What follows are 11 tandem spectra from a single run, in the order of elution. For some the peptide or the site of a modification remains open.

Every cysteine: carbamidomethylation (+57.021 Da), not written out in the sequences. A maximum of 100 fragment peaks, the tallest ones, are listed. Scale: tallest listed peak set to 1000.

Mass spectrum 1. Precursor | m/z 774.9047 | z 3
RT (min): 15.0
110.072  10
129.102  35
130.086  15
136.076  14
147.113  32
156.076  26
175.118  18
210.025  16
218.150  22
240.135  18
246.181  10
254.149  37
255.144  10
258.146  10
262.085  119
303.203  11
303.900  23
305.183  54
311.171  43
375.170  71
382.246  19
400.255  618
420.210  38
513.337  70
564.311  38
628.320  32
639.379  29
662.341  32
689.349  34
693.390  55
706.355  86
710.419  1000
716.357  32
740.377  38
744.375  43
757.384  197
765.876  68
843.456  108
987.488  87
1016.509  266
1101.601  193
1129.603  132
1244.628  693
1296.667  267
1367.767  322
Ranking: no peptide assigned
A peptide near this m/z would explain some peaks: GSLYERPVNIDSAK, charge 2, m/z 774.90; its peaks: 147.113 = y1; 218.150 = y2; 258.146 = b3; 305.183 = y3; 420.210 = y4; 706.355 = b6; 843.456 = y8; 1016.509 = b9; 1129.603 = b10; 1244.628 = b11

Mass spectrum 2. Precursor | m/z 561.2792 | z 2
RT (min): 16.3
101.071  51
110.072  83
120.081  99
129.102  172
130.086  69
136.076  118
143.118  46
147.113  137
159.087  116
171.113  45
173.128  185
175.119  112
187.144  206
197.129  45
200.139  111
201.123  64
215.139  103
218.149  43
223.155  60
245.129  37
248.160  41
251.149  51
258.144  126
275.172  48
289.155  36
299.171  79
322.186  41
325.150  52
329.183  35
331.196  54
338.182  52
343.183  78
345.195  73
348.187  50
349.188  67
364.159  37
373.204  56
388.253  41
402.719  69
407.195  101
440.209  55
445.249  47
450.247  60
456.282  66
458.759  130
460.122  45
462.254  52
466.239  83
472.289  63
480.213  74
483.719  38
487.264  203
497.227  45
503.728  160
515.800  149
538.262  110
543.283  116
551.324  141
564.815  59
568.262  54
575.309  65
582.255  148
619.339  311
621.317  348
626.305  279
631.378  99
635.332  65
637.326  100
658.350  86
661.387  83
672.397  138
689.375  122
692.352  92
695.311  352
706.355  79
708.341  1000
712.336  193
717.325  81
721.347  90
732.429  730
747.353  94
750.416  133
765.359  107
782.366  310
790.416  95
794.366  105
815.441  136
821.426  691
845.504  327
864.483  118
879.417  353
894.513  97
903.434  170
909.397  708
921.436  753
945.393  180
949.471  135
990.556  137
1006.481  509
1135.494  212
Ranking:
- SLNDATIMEK | 65%
Annotation: 147.113 = y1; 407.195 = y3; 621.317 = y5; 692.352 = y6; 921.436 = y8; 201.123 = b2; 129.102 = y1-H2O; 130.086 = y1-NH3; 258.144 = y2-H2O; 903.434 = y8-H2O; 173.128 = a2

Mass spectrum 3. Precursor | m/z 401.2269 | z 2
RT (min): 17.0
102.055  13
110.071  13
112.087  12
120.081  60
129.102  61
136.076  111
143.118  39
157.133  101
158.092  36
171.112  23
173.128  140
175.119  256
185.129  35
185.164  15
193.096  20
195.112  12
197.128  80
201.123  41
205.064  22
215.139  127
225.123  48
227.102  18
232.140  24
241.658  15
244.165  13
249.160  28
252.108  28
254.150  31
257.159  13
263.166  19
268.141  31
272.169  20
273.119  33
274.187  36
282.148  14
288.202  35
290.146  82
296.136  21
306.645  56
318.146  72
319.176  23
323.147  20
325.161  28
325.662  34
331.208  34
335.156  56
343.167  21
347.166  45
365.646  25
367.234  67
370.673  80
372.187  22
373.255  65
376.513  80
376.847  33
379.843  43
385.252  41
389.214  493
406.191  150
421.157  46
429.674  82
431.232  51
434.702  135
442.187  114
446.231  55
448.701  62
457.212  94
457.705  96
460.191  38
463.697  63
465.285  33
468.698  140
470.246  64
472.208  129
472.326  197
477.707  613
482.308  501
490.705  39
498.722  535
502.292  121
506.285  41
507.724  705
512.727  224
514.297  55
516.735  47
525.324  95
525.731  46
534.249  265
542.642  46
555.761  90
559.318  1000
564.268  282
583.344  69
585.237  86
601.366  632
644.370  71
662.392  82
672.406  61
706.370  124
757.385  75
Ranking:
- ELGLVDR | 98%
Mods: none
Cleavages seen: 6 of 6
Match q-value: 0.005
Annotation: 175.119 = y1; 290.146 = y2; 389.214 = y3; 502.292 = y4; 559.318 = y5; 672.406 = y6; 158.092 = y1-NH3; 273.119 = y2-NH3; 372.187 = y3-NH3; 225.123 = b2-H2O; 282.148 = b3-H2O; 102.055 = a1; 215.139 = a2; 112.087 = imm(R-NH3)

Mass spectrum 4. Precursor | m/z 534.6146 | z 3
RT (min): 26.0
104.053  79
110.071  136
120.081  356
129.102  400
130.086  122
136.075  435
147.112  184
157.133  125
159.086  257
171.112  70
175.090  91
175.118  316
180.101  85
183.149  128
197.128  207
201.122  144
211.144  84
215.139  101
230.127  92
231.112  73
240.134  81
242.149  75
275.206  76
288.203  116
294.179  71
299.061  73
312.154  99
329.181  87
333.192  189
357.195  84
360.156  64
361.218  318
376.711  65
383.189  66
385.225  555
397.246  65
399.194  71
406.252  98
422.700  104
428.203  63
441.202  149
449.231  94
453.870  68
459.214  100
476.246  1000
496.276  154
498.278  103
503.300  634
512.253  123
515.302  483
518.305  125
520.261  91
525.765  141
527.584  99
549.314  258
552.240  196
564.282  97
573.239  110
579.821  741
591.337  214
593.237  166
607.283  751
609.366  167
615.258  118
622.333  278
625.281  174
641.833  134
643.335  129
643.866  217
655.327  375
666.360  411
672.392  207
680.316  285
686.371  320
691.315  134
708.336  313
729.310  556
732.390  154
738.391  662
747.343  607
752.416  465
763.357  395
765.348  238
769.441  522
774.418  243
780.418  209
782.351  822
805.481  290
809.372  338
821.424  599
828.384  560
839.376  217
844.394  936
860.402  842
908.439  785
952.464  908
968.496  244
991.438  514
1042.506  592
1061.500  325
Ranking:
- DAEKEFLPPFRPR | 80%
Annotation: 175.118 = y1; 672.392 = y5; 769.441 = y6; 385.225 = y6++; 515.302 = y8++; 579.821 = y9++; 643.866 = y10++; 496.276 = y12+++; 573.239 = b5; 752.416 = y6-NH3; 376.711 = y6-NH3++; 120.081 = imm(F)

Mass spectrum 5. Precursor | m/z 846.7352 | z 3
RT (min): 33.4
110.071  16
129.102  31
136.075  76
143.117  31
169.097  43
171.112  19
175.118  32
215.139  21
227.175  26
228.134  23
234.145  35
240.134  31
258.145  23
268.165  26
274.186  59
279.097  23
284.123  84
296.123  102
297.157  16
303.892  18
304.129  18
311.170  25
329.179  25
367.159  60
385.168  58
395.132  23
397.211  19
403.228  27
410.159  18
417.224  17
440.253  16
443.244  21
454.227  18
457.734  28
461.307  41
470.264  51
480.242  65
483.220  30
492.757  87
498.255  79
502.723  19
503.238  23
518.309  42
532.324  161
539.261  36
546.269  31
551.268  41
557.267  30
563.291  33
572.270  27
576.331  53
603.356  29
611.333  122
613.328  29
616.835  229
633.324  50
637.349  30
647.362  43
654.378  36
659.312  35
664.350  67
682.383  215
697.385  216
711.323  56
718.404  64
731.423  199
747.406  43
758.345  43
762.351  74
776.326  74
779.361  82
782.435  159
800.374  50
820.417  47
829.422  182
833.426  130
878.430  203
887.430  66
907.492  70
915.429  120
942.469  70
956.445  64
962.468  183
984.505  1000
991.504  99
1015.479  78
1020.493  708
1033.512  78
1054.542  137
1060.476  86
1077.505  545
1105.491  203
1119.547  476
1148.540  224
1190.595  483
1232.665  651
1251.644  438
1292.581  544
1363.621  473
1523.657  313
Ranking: no reliable match

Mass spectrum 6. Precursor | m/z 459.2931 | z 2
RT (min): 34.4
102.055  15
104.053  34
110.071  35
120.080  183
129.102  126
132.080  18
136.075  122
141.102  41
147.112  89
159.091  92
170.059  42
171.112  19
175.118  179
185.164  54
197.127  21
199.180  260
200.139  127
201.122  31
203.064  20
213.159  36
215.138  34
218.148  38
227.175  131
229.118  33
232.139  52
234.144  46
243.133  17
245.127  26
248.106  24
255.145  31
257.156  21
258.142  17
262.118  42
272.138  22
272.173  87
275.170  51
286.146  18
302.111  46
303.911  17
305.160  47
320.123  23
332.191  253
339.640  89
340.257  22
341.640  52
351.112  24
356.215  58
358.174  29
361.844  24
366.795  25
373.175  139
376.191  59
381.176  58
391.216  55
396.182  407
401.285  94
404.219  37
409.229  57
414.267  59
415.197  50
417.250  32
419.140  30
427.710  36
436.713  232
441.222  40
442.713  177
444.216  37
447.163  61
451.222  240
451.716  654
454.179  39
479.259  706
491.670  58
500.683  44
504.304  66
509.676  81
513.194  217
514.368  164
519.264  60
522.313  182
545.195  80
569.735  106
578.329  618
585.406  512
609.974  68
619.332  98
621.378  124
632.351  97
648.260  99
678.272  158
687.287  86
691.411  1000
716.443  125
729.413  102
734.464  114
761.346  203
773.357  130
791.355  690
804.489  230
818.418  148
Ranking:
- IILNFVAK | 60%
Annotation: 147.112 = y1; 218.148 = y2; 578.329 = y5; 691.411 = y6; 804.489 = y7; 227.175 = b2; 340.257 = b3; 129.102 = y1-H2O; 200.139 = y2-H2O; 201.122 = y2-NH3; 199.180 = a2; 120.080 = imm(F)

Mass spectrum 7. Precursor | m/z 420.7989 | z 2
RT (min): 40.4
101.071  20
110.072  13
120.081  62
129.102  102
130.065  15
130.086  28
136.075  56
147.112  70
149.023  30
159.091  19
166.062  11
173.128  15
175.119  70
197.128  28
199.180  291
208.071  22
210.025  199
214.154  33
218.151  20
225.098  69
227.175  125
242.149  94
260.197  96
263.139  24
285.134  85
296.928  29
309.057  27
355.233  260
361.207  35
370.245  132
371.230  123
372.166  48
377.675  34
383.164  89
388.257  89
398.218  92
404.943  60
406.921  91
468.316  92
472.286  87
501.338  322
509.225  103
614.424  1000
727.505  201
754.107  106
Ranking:
- LLLLQLK | 98%
Mods: none
Cleavages seen: 6 of 6
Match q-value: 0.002
Annotation: 147.112 = y1; 260.197 = y2; 388.257 = y3; 501.338 = y4; 614.424 = y5; 727.505 = y6; 227.175 = b2; 129.102 = y1-H2O; 130.086 = y1-NH3; 370.245 = y3-H2O; 371.230 = y3-NH3; 199.180 = a2; 214.154 = internal-LQ-CO; 242.149 = internal-LQ; 355.233 = internal-LLQ; 468.316 = internal-LLLQ; 101.071 = imm(Q)

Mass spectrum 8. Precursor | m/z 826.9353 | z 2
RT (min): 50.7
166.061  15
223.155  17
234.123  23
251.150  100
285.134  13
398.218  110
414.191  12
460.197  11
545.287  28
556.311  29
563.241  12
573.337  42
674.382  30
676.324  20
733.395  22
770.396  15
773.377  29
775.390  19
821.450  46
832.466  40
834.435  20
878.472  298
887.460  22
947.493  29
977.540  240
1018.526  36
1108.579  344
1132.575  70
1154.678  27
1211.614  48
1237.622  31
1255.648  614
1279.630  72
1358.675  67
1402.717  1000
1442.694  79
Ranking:
- LPYFNADVLATCLR | 90%
Mods: only the fixed ones
Cleavages seen: 7 of 13
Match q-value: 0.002
Annotation: 733.395 = y6; 832.466 = y7; 947.493 = y8; 1018.526 = y9; 1132.575 = y10; 1279.630 = y11; 1442.694 = y12

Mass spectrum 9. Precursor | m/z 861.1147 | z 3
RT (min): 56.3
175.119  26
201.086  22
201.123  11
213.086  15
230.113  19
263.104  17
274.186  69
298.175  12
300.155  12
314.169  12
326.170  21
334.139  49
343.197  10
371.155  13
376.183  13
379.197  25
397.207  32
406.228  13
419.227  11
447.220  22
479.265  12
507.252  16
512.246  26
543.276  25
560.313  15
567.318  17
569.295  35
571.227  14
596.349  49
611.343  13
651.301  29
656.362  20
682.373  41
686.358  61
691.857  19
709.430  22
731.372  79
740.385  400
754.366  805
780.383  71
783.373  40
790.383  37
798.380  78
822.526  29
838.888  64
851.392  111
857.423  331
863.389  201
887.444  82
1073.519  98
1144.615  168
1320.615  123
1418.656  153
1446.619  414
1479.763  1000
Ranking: unidentified

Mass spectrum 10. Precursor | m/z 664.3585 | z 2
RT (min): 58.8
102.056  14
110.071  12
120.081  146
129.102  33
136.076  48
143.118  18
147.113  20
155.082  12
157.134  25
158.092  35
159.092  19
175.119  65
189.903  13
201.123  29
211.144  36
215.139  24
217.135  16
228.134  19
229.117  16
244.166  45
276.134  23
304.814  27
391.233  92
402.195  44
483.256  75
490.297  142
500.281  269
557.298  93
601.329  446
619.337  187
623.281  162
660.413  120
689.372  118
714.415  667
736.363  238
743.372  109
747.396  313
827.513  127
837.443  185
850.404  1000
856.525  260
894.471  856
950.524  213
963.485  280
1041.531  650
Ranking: unknown

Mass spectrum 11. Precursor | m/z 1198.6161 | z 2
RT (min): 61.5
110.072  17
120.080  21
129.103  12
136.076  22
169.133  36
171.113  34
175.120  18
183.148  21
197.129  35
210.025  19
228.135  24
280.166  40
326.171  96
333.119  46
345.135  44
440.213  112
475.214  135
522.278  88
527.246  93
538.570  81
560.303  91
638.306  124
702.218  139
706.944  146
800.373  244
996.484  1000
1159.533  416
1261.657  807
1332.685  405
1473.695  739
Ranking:
- AVLPVENSLGGSIYPVYDLMMK | 90%
Mods: none
Cleavages seen: 6 of 21
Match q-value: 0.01
Annotation: 522.278 = y4; 800.373 = y6; 996.484 = y8; 1159.533 = y9; 1473.695 = y13; 171.113 = b2; 129.103 = y1-H2O; 169.133 = internal-PV-CO; 197.129 = internal-PV; 228.135 = internal-LGG; 326.171 = internal-PVE; 440.213 = internal-PVEN; 475.214 = internal-PVYD; 527.246 = internal-PVENS; 136.076 = imm(Y)

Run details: organism=Polytomella sp. SAG 198.80. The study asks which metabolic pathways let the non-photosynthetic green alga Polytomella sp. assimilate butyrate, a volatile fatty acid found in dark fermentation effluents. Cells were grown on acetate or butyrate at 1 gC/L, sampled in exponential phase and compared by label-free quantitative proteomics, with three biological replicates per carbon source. Experimental condition: strain: SAG 198.80; material: cells; medium: HBP medium with butyrate (1 gC/L); time: exponential growth phase. Enzyme: trypsin. Measurements were performed with Q Exactive HF as the instrument.